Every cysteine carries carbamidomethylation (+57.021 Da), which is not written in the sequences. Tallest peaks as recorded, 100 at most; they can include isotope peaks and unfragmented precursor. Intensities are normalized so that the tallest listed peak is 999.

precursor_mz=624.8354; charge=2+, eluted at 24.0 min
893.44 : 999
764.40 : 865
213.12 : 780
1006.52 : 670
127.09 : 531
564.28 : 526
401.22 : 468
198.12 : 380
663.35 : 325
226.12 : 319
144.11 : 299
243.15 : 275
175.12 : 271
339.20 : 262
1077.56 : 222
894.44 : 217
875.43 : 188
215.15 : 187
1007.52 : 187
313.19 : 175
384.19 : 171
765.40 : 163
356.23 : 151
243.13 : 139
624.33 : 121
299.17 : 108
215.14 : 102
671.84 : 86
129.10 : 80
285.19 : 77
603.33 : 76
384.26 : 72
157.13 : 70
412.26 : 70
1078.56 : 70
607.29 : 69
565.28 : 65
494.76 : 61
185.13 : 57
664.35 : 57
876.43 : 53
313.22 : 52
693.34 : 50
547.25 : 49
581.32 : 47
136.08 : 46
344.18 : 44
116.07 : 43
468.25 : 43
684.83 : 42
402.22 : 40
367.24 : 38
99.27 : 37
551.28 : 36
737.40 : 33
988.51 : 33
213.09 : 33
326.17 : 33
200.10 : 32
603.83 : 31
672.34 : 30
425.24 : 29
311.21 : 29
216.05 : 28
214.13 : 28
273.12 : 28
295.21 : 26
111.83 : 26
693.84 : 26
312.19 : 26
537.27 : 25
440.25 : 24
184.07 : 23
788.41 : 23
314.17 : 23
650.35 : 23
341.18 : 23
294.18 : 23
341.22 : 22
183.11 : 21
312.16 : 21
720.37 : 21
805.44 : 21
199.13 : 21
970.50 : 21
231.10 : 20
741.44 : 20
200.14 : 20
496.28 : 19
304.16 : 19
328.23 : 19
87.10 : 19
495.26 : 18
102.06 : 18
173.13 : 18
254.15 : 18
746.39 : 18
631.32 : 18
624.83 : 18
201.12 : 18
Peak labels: {"175.12": "y1 +R", "304.16": "y2 +E", "401.22": "y3 +P", "564.28": "y4 +Y", "663.35": "y5 +V", "764.40": "y6 +T", "893.44": "y7 +E", "1006.52": "y8 +I", "1077.56": "y9 +A", "243.15": "b2 +K(+43.01)A", "356.23": "b3 +I", "384.19": "y3-NH3", "547.25": "y4-NH3", "746.39": "y6-H2O", "875.43": "y7-H2O", "988.51": "y8-H2O", "494.76": "y8-H2O 2+", "226.12": "b2-NH3", "339.20": "b3-NH3", "468.25": "b4-NH3", "144.11": "a1", "215.15": "a2", "328.23": "a3", "624.83": "precursor 2+", "157.13": "internal-AI-CO", "173.13": "internal-TV-CO", "183.11": "internal-TV-H2O", "185.13": "internal-AI", "201.12": "internal-TV", "213.09": "internal-ET-H2O", "215.14": "internal-IE-CO", "231.10": "internal-ET", "243.13": "internal-IE", "314.17": "internal-AIE", "326.17": "internal-IET-H2O", "344.18": "internal-IET", "102.06": "imm(E)", "136.08": "imm(Y)", "402.22": "y3 M+1", "495.26": "y8-H2O 2+ M+1", "565.28": "y4 M+1", "664.35": "y5 M+1", "765.40": "y6 M+1", "876.43": "y7-H2O M+1", "894.44": "y7 M+1", "1007.52": "y8 M+1", "1078.56": "y9 M+1"}
Peptide call: K(+43.01)AIETVYPER
Assignment confidence: probable
Alternative assignments: none
PTMs: carbamylation on K1 | Molecular formula: C55H89N15O18 | Error: +4.2 ppm | Cleavages seen: 9 of 9 | Protein: Uncharacterized protein (NITINOP_1582, A0A0S4KTC6) | Residues: 153-162 | Taxon: Candidatus Nitrospira | Observed mass: 1247.656 Da | Order taken from the database: none

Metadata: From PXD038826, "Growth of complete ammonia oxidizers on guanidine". Sample source (organism): Candidatus Nitrospira inopinata. Digest: trypsin. Mass spectrometer: Q Exactive HF. Fragmentation method: HCD.